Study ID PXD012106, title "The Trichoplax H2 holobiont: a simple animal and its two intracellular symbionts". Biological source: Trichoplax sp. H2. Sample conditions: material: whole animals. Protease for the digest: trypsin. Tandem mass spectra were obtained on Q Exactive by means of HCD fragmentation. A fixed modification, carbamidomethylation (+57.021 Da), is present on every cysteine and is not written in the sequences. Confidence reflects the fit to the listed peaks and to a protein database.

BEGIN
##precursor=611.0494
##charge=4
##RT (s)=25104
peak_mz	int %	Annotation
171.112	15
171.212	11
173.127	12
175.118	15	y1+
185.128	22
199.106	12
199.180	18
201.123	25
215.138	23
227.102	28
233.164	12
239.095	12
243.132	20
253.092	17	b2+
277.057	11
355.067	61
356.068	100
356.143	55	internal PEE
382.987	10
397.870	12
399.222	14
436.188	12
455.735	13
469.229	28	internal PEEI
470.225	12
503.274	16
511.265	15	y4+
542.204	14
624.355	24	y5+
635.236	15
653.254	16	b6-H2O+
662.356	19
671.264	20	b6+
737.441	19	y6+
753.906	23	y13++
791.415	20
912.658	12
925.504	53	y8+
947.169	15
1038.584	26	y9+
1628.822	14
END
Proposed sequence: HDSETTYTPEEIIGMILQHAR (probable)
Formula: C105H165N29O36S
Calculated monoisotopic mass: 2440.1693 Da
Precursor error: -0.3 ppm
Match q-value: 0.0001
Protein: Hypoxia up-regulated protein 1 (TRIADDRAFT_33578, B3SCT3)
Position in protein: 106-126
Measured neutral mass: 2440.168 Da
Order not shown by the fragments: H1-D2, S3-T6, Y7-T8, P9-I12, G14-M15, Q18-A20